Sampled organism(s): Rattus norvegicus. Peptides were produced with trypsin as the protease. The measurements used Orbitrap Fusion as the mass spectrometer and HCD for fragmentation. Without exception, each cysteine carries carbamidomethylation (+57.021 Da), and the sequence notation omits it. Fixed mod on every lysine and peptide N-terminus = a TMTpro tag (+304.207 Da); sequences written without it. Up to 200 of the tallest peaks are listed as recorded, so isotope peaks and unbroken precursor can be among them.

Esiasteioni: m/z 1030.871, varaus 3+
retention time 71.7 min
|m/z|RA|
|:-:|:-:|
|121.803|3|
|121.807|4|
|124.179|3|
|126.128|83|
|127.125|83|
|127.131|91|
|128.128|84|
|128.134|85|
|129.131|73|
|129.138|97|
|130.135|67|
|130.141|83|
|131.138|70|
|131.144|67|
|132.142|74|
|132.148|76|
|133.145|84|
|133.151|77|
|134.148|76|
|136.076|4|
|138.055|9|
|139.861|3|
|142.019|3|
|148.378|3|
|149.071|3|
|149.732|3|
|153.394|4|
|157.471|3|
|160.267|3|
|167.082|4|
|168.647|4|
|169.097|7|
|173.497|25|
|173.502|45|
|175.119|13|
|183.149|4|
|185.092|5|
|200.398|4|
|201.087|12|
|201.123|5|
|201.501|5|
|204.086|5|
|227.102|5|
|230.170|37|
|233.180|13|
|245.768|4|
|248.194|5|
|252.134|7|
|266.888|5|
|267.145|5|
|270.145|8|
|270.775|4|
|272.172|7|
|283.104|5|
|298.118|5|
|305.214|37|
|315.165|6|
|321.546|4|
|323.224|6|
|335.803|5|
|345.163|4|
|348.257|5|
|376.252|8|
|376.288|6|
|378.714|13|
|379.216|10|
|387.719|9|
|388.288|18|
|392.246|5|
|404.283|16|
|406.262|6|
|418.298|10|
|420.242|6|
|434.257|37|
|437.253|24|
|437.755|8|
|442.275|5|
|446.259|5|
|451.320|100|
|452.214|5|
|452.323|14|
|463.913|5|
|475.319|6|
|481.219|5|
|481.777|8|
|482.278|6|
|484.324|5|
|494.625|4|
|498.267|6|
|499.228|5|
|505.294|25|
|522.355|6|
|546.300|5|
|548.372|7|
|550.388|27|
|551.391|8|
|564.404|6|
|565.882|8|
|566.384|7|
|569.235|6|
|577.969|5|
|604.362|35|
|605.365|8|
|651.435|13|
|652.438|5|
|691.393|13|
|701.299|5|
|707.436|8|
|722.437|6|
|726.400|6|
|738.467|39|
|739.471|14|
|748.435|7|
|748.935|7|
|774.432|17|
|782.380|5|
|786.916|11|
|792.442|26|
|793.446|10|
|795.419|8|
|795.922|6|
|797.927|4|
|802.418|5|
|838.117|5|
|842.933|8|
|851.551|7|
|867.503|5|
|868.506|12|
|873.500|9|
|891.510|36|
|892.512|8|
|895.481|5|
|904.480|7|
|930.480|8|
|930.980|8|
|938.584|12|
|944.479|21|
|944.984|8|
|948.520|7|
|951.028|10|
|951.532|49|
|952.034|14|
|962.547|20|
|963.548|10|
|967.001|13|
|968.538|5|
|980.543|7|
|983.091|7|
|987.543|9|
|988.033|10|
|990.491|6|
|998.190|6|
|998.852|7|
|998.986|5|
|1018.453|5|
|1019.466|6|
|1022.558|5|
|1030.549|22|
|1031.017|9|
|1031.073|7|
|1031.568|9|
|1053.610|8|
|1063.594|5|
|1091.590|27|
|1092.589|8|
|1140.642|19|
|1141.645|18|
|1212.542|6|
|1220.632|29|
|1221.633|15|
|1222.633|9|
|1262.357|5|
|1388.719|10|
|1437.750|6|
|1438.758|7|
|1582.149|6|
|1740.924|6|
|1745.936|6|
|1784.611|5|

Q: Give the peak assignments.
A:
- reporter, 126.13
- reporter, 127.13
- reporter, 127.13
- reporter, 128.13
- reporter, 128.13
- reporter, 129.13
- reporter, 129.14
- reporter, 130.14
- reporter, 130.14
- reporter, 131.14
- reporter, 131.14
- reporter, 132.14
- reporter, 132.15
- reporter, 133.15
- reporter, 133.15
- reporter, 134.15
- int PA, 169.10
- int AE, 201.09
- int TV, 201.12
- int EP, 227.10
- int PAT-H2O, 252.13
- int PAT, 270.15
- cleaved tag, 305.21
- a1, 406.26
- b1, 434.26
- y1, 451.32
- y1 M+1, 452.32
- b2, 505.29
- y2, 550.39
- y2 M+1, 551.39
- b3, 604.36
- b3 M+1, 605.37
- y3, 651.44
- y3 M+1, 652.44
- b4, 691.39
- y4, 738.47
- y4 M+1, 739.47
- b5-H2O, 774.43
- b5, 792.44
- b5 M+1, 793.45
- y12-H2O 2+, 842.93
- y5, 851.55
- b6-H2O, 873.50
- b6, 891.51
- b6 M+1, 892.51
- y6, 938.58
- b7, 962.55
- b7 M+1, 963.55
- y7, 1053.61
- a8, 1063.59
- b8, 1091.59
- b8 M+1, 1092.59
- y8, 1140.64
- y8 M+1, 1141.65
- b9, 1220.63
- b9 M+1, 1221.63
- b9 M+2, 1222.63
- b11, 1388.72
- y10-NH3, 1437.75
- y10-NH3 M+1, 1438.76

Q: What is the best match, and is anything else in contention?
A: EAVSTVAEEPATM(ox)QWSDSLSTVK (fairly high)

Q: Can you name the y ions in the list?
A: y1, y2, y3, y4, y5, y6, y7 and y8.

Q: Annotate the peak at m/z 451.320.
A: Identity of m/z 451.320: y1 - the last residue (K), charge 1+.

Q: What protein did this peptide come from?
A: Ankyrin 2 (Ank2, F1M5N3), residues 3175 to 3197; it is shared, with other genes numbering 1.

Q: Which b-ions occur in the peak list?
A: b1, b2, b3, b4, b5, b6, b7, b8, b9 and b11.